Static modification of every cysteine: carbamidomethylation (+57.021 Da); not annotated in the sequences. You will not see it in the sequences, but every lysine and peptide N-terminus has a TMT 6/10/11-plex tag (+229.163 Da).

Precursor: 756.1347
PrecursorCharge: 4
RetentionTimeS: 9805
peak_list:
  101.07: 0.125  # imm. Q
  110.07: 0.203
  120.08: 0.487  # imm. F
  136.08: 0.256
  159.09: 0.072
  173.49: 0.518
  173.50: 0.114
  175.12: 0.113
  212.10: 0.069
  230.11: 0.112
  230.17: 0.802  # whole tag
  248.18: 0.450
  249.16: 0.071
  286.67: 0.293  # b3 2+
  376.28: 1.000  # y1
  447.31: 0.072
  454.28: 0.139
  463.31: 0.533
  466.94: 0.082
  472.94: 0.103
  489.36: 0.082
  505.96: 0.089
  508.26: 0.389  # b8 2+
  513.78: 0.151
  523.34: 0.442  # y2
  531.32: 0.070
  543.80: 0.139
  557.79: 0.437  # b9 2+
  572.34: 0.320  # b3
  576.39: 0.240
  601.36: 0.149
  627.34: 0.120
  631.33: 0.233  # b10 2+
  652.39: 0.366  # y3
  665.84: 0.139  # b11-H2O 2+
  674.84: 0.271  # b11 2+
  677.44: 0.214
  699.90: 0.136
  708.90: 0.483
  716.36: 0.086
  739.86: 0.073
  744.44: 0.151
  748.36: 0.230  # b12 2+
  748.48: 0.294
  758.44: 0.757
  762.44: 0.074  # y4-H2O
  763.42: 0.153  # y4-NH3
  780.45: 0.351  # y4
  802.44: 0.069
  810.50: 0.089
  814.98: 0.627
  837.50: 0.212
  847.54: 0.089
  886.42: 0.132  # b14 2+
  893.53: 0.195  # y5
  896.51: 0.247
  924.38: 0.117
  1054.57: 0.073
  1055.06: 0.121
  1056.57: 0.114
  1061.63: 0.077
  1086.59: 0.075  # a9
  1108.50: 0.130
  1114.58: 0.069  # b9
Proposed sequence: RADGANSNVFSM(ox)FEQTQIQEFK
Estimated confidence: 99%
Modifications: oxidation on M12 | Formula: C126[13C]8H207N33[15N]2O42S | Theoretical neutral mass: 3020.5068 Da | Mass error: +1.0 ppm | Intensity explained: 45% | Bonds covered: 12 of 21 | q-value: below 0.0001 | Protein's organism: Sus scrofa | Neutral mass: 3020.510 Da

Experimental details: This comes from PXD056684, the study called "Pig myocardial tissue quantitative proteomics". Organism: Sus scrofa domesticus. Experimental condition: strain: Large White; material: myocardial tissue. The proteins had been digested by trypsin. Setup: Orbitrap Fusion, HCD.